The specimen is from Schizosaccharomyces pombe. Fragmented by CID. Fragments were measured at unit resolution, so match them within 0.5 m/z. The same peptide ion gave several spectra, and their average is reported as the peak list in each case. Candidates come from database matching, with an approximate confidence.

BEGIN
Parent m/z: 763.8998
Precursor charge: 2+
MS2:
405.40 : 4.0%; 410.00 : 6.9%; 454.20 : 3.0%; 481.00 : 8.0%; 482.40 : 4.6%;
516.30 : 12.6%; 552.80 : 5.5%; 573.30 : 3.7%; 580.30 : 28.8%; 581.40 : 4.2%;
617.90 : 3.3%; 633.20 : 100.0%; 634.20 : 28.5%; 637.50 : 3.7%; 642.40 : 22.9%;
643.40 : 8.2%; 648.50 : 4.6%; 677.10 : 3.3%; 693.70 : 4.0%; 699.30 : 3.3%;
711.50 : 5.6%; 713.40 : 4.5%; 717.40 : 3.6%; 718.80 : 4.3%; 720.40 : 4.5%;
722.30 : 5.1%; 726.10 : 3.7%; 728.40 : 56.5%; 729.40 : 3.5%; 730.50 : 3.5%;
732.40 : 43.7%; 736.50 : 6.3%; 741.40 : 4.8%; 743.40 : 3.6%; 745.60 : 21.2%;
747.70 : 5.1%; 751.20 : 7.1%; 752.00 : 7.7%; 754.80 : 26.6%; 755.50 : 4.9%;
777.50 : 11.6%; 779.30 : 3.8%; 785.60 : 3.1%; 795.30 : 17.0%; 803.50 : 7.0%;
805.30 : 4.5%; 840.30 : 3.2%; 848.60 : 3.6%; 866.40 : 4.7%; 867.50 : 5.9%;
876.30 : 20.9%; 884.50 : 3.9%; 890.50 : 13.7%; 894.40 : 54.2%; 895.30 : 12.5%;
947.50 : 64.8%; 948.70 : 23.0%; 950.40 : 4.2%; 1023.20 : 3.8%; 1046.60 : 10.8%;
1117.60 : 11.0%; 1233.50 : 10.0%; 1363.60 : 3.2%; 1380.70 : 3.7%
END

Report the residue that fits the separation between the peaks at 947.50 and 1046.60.
The observed gap, 99.10, agrees with the residue mass of valine (V), 99.07.

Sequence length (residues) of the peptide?
Its length is 14 residues.

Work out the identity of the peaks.
633.20 y5 | 732.40 y6 +V | 803.50 y7 +A | 890.50 y8 +S | 947.50 y9 +G | 1046.60 y10 +V | 1117.60 y11 +A | 410.00 b3 +M[Oxidation]VY | 481.00 b4 +A | 580.30 b5 +V | 795.30 b8 +GSA | 894.40 b9 +V | 1233.50 b12 +PIE | 1380.70 b13 +F | 876.30 b9-H2O | 866.40 a9 | 754.80 p-H2O^2+ | 581.40 b5 M+1 | 634.20 y5 M+1 | 895.30 b9 M+1

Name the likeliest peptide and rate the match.
M[Oxidation]VYAVGSAVPIEFK, firm